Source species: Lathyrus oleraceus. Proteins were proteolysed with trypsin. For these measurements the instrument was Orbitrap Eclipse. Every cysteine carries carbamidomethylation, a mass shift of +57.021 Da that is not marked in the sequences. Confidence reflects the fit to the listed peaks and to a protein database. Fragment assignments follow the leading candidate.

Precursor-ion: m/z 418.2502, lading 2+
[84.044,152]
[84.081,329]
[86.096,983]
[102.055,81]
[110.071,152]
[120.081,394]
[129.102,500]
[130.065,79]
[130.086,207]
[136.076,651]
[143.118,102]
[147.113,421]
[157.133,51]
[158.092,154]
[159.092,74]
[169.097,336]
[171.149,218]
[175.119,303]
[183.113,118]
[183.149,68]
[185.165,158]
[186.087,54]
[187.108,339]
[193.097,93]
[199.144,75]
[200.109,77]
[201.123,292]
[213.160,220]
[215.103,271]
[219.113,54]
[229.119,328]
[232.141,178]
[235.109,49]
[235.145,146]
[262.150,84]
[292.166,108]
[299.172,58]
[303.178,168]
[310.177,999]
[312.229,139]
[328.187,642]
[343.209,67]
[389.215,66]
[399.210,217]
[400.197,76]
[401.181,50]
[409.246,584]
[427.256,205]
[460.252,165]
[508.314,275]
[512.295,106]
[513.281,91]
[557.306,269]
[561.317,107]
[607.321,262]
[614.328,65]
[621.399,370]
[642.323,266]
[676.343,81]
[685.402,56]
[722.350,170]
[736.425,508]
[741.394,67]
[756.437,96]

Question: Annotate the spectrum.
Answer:
* 84.081 = K-NH3 immonium
* 86.096 = L/I immonium
* 129.102 = y1-H2O
* 130.086 = y1-NH3
* 136.076 = Y immonium
* 147.113 = y1
* 171.149 = internal-VV-CO
* 185.165 = internal-LV-CO
* 187.108 = a2
* 199.144 = internal-VV
* 201.123 = internal-DL-CO
* 213.160 = internal-LV
* 215.103 = b2
* 229.119 = internal-DL
* 292.166 = y2-H2O
* 310.177 = y2
* 312.229 = internal-LVV
* 328.187 = b3
* 409.246 = y3
* 427.256 = b4
* 508.314 = y4
* 621.399 = y5
* 736.425 = y6

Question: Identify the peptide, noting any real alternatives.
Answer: VDLVVYK 0.99

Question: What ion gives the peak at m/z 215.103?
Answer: For m/z 215.103, the assignment is b2: the first 2 residues (VD), charge 1+.

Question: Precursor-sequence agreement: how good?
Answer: By calculation the m/z is 418.2498, which means an error of +0.9 ppm.

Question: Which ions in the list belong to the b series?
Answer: b2, b3 and b4.